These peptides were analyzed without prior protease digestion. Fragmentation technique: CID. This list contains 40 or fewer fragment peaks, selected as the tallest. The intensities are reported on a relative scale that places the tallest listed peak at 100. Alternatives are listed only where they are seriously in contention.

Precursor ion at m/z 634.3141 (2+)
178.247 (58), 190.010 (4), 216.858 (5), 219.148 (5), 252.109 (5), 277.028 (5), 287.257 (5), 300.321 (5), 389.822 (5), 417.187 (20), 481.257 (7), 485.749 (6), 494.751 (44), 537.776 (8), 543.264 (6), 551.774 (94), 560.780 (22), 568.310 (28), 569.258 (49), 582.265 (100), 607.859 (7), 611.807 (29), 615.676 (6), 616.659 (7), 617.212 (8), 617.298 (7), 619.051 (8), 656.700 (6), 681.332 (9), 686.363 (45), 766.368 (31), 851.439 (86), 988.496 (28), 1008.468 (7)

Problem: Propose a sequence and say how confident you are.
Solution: RYFDVGLHNF
Certainty: 0.99

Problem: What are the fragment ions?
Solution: {"252.109": "internal HN", "417.187": "y3", "485.749": "b8-H2O++", "494.751": "b8++", "543.264": "b9-NH3++", "551.774": "b9++", "582.265": "b4", "681.332": "b5", "686.363": "y6", "851.439": "b7", "988.496": "b8"}

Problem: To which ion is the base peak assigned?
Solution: The ion at m/z 582.265 is b4, corresponding to the first 4 residues (RYFD), charge 1+.